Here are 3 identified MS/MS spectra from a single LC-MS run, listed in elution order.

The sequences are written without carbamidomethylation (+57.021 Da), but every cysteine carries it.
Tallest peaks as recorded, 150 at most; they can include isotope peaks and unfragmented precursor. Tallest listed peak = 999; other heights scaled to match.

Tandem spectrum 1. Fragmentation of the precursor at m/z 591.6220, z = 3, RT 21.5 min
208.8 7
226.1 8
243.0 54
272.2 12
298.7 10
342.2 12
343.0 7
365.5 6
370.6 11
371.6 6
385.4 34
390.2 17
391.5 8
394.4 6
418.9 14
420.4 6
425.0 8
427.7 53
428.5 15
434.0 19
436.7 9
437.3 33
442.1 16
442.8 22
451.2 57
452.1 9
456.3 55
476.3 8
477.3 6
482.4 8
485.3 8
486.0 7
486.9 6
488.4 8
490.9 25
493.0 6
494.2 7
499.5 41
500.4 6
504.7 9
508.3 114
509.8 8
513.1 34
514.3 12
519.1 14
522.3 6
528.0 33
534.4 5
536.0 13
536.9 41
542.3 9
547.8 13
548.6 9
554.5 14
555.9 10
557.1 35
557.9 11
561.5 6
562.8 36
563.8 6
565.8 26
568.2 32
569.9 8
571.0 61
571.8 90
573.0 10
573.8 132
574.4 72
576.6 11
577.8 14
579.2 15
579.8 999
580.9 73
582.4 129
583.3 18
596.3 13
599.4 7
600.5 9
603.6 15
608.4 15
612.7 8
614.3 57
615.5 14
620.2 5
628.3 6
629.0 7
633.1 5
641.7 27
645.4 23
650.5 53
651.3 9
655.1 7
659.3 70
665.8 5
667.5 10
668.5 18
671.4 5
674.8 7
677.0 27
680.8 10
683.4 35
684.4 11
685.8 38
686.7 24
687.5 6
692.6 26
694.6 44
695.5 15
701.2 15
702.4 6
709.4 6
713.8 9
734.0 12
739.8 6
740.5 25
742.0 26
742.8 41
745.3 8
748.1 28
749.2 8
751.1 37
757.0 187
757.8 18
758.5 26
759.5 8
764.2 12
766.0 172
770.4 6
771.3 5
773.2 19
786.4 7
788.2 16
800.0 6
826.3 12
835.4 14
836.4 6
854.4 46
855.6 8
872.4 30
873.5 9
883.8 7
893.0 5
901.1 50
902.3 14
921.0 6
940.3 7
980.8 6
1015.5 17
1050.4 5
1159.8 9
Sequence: NQFCHTLNGSGTALPR
Estimated confidence: very strong
Explained intensity: 44%
Precursor neutral mass: 1771.844 Da
Marked peaks:
mz,ion
243.0,b2
451.2,b7(2+)
456.3,y4
508.3,b8(2+)
536.9,b9(2+)
557.1,y5
579.8,b10(2+)
614.3,y6
694.6,b13(2+)
757.0,y14-H2O(2+)
758.5,y8
759.5,y8 isotope
766.0,y14(2+)
854.4,y9-H2O
872.4,y9
873.5,y9 isotope

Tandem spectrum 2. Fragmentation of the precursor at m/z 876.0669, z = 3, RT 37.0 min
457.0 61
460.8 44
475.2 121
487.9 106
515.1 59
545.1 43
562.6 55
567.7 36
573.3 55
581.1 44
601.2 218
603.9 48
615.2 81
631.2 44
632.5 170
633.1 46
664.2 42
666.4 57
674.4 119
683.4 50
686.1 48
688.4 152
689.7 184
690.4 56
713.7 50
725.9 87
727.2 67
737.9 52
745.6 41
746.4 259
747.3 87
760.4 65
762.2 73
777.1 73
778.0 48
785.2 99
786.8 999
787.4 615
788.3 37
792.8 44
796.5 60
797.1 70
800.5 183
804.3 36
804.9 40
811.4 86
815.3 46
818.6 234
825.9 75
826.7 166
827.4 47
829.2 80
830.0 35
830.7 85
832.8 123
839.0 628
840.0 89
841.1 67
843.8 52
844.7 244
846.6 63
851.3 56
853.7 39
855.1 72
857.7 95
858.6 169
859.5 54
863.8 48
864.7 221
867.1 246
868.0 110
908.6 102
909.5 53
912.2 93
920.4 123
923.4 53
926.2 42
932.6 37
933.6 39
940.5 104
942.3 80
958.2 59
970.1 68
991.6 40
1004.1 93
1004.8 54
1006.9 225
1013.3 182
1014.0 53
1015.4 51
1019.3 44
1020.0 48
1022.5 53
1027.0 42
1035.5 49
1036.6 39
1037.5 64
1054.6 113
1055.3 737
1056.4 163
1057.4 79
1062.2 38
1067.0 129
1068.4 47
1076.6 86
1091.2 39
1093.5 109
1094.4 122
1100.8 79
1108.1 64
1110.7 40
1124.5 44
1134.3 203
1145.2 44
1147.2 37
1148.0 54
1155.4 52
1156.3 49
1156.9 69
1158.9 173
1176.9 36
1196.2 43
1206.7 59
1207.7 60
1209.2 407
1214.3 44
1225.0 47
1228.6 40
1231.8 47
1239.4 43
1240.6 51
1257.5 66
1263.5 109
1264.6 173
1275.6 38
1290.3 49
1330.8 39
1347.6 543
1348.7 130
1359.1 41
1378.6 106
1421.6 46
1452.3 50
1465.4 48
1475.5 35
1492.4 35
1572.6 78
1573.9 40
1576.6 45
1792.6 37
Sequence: FVIQISPNDCTGCTLCADVCPAK
Estimated confidence: strong
Explained intensity: 10%
Precursor neutral mass: 2625.179 Da
Marked peaks:
mz,ion
475.2,y4
601.2,b5
688.4,b6
760.4,y7
864.7,y15(2+)
920.4,y8
1013.3,y18(2+)
1015.4,y9-H2O
1076.6,b19(2+)
1134.3,y10 or y20(2+)
1275.6,b11
1492.4,b13

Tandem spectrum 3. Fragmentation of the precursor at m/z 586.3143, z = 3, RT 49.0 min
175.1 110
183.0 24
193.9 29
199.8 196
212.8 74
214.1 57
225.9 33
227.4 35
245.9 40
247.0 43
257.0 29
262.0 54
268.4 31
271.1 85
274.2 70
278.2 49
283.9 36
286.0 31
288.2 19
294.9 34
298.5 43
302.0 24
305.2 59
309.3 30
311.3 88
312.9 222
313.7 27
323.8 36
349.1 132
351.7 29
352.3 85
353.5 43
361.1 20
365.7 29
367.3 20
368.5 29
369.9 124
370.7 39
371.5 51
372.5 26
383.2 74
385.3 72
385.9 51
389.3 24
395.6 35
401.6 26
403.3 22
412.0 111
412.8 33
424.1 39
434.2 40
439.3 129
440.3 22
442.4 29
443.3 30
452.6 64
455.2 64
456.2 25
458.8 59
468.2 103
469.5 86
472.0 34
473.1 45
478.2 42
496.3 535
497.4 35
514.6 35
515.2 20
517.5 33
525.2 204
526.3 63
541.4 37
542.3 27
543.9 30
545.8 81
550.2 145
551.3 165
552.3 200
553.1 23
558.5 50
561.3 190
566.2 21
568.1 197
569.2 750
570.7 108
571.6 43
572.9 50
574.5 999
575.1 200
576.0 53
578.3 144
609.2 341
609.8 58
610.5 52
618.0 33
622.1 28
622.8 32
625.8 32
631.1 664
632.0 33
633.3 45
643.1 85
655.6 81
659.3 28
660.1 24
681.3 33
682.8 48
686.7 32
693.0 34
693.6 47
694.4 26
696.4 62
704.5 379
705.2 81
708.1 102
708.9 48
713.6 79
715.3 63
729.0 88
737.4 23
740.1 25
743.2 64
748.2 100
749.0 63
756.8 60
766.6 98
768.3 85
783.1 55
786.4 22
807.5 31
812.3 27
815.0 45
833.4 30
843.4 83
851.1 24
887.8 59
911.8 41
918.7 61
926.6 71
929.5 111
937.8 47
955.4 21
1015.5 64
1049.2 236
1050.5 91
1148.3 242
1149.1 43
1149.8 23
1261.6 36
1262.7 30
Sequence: APQPDAIINEVIFSSR
Estimated confidence: strong
Explained intensity: 30%
Precursor neutral mass: 1755.921 Da
Marked peaks:
mz,ion
175.1,y1
262.0,y2
349.1,y3
496.3,y4
497.4,y4 isotope
525.2,b10(2+)
574.5,b11(2+)
609.2,y5
631.1,b12(2+)
704.5,b13(2+)
708.1,y6
748.2,b14(2+)
843.4,y15(2+)
1261.6,b12
1262.7,b12 isotope

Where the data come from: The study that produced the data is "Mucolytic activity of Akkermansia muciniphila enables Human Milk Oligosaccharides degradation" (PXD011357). organism=Akkermansia muciniphila ATCC BAA-835. Conditions of this sample: strain: Muc T (ATCC BAA-835); material: cells; genotype: wild type; medium: basal medium with 0.5% purified mucin; time: 15 h. For digestion, trypsin was used. Data were collected with CID fragmentation on LTQ Orbitrap. Fragment m/z values are accurate only to about 0.5.